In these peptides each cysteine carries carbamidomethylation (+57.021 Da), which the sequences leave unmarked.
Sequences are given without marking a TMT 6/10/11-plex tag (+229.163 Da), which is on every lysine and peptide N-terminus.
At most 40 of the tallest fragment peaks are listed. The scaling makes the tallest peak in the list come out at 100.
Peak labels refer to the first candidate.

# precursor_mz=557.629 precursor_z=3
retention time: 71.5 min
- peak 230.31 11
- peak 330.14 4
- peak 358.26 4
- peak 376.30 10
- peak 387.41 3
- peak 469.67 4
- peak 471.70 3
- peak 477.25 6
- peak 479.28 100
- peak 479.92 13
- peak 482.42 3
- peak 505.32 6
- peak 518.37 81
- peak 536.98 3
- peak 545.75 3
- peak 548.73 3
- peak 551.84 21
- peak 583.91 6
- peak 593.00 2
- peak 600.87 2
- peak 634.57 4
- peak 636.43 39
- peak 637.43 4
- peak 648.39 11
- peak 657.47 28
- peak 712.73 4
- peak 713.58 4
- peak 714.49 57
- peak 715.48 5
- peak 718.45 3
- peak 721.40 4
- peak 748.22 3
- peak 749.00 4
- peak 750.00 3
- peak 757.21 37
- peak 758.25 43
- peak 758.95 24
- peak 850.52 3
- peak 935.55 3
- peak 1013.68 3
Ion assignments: y1 376.30 | y2 505.32 | y3 636.43 | y4++ 387.41 | y6++ 479.28 | y7++ 536.98 | y8++ 600.87 | y9++ 657.47 | b4 714.49 | b7++ 518.37 | b8++ 583.91 | b9++ or y9-H2O++ 648.39 | p-H2O+++ 551.84 | y3 13C 637.43 | b4 13C 715.48
Top candidate: QIQDAIDMEK with a sodium ion in place of a proton (+21.982 Da); the site is not settled (strong)
Protein: ATP synthase peripheral stalk subunit b, mitochondrial (Atp5pb, Q9CQQ7)
Measured neutral mass: 1669.865 Da

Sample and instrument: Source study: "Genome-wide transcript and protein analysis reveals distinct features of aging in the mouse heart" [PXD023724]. The sample originates from Mus musculus. Recorded for this sample: strain: Diversity Outbred; material: heart; mixed in run: 10 mice of ages 6, 12 and 18 months, both sexes. The digest was prepared with trypsin. Run on Orbitrap Fusion, fragmented with CID. Expect fragment mass errors of up to 0.5 m/z.